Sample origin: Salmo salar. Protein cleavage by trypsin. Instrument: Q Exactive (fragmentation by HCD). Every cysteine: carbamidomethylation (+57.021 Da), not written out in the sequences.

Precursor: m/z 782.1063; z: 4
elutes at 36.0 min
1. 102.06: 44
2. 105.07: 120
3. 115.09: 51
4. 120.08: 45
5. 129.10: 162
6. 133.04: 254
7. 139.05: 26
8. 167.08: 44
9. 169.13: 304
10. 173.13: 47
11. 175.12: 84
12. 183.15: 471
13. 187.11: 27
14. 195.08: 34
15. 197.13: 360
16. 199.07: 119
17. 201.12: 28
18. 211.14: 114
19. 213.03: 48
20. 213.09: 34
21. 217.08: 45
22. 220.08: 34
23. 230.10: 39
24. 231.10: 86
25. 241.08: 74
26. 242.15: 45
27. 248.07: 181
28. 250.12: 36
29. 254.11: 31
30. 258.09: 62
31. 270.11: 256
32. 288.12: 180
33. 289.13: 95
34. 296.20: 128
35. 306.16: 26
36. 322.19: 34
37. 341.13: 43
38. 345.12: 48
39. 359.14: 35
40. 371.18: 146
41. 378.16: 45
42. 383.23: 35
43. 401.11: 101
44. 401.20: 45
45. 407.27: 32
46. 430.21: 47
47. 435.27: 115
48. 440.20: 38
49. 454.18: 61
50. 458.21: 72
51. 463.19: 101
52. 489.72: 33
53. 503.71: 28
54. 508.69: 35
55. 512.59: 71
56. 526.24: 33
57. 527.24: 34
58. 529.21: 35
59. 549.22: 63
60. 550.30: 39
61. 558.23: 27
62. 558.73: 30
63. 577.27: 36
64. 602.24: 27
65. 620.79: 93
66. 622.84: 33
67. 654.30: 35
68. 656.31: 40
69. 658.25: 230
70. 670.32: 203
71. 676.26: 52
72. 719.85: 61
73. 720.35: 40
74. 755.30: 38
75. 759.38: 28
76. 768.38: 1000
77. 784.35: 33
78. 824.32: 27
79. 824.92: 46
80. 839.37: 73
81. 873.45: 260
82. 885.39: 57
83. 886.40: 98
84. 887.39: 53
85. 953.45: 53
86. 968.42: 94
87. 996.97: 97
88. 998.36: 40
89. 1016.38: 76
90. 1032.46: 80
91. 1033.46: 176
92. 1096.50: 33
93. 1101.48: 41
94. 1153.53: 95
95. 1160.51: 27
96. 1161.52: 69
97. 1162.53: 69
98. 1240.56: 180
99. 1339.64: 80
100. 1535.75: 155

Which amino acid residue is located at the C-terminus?
Residue: arginine (R).

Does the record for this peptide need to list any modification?
No, there is none to report.

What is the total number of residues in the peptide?
Residues: 26.

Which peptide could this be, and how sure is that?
{"EECKEPCTVSCPIPVVSGKECEDIFR": "99%"}

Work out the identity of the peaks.
a(1) = 102.06; imm F = 120.08; imm C(cam) = 133.04; int(PV-CO) = 169.13; int(TV-CO) = 173.13; y(1) = 175.12; int(PI-CO) = 183.15; int(VS) = 187.11; int(PV) = 197.13; int(TV) = 201.12; int(PI) = 211.14; int(SC-CO) = 220.08; int(PC-CO) = 230.10; a(2) = 231.10; b(2)-H2O = 241.08; int(SC) = 248.07; int(PC) = 258.09; int(PVV) = 296.20; y(2) = 322.19; int(PCT-H2O) = 341.13; int(SCP) = 345.12; int(PCT) = 359.14; int(CPI) = 371.18; b(6)-H2O^2 = 378.16; int(PVVS) = 383.23; b(3)-H2O = 401.11; int(PIPV) = 407.27; y(3) = 435.27; b(8)-H2O^2 = 508.69; y(13)^3 = 512.59; b(4)-H2O = 529.21; y(4) = 550.30; b(9)-H2O^2 = 558.23; b(9)-H2O^2 isotope = 558.73; y(9)^2 = 577.27; b(10)-NH3^2 = 602.24; y(10)^2 = 620.79; b(5)-H2O = 658.25; y(11)^2 = 670.32; b(5) = 676.26; y(12)^2 = 719.85; b(6)-H2O = 755.30; y(13)-H2O^2 = 759.38; y(13)^2 = 768.38; y(14)^2 = 824.92; y(6) = 839.37; y(15)^2 = 873.45; y(16)^2 = 953.45; y(7) = 968.42; y(17)^2 = 996.97; b(8)-H2O = 1016.38; y(8) = 1096.50; y(9) = 1153.53; y(10) = 1240.56; y(11) = 1339.64; y(13) = 1535.75

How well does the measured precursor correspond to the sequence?
Calculated m/z 782.1066 implies an error of -0.4 ppm.

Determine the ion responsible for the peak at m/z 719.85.
You are looking at y(12)^2 at m/z 719.85, which corresponds to the last 12 residues (VVSGKECEDIFR), charge 2+.

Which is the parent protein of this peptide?
Fibrinogen beta chain (LOC106578170, A0A1S3NAJ7), residues 217 to 242.